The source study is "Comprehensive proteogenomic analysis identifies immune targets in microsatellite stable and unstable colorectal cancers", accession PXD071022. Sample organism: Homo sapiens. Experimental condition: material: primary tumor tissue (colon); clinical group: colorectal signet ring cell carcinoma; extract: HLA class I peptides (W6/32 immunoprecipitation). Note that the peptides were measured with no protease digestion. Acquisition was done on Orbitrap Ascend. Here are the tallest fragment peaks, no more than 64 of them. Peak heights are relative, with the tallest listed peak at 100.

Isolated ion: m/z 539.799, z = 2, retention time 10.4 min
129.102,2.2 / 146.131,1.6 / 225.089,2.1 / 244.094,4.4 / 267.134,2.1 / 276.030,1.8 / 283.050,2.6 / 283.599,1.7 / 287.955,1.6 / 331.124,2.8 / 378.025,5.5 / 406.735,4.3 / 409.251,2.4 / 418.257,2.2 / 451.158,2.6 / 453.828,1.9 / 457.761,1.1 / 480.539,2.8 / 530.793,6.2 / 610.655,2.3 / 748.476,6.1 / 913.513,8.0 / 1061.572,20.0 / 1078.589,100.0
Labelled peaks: 267.134 (y2 +TF), 748.476 (y6), 418.257 (y7++ +S), 244.094 (b2 +NE), 331.124 (b3 +S), 406.735 (b7++), 913.513 (b8 +T), 409.251 (y7-H2O++), 530.793 (p-H2O++), 1078.589 (p)
Leading candidate: NESPKKKTF (confidence 0.98)
PTMs: none
Calculated monoisotopic mass: 1077.5819 Da
Share of listed intensity explained: 74%
Bonds covered: 4 of 8
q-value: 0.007
Measured neutral mass: 1077.583 Da
Order not shown by the fragments: N1-E2, P4-K7